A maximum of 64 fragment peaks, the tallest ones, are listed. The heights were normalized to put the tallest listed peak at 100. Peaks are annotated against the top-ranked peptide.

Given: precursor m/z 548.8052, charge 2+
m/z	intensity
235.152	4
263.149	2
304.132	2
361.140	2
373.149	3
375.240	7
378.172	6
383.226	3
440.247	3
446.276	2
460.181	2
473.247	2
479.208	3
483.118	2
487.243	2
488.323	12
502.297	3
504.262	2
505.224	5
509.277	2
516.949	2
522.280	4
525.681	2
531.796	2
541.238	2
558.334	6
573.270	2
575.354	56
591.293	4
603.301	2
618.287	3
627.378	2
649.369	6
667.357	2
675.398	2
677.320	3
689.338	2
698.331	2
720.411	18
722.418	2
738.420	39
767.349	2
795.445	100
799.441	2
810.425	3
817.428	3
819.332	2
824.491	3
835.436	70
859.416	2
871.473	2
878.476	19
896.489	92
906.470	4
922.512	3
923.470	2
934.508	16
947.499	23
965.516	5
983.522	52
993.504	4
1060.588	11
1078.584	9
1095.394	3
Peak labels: y3 = 375.240, y4 = 488.323, y5-NH3 = 558.334, y5 = 575.354, y6-H2O = 720.411, y6 = 738.420, y7 = 795.445, y8-H2O = 878.476, y8 = 896.489, y9-H2O = 965.516, y9 = 983.522
Leading candidate: LSTGYSILSR (very high)
Modifications: none; Elemental formula: C48H81N13O16; Precursor mass error: +3.1 ppm; Cleavages seen: 7 of 9; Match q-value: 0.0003; Measured neutral mass: 1095.596 Da; Order not fixed by the main ion series: L8-R10
Apparently also in the isolation window: YVDAFGNIAK [z=2] - b3 = 378.172, y6 = 649.369, y8 = 835.436, y9 = 934.508

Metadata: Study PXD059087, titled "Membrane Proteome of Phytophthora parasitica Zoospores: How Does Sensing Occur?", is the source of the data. This one is from Phytophthora nicotianae. The sample: material: zoospore flagella membrane fraction; time: zoospore stage; medium: V8 liquid medium, then 2% water agar for 7 days, zoospores released in water; extract: membrane-enriched (Mem-PER), SDS-PAGE gel band in-gel tryptic digest. Proteins were digested with trypsin. Mass spectrometer used: timsTOF Pro.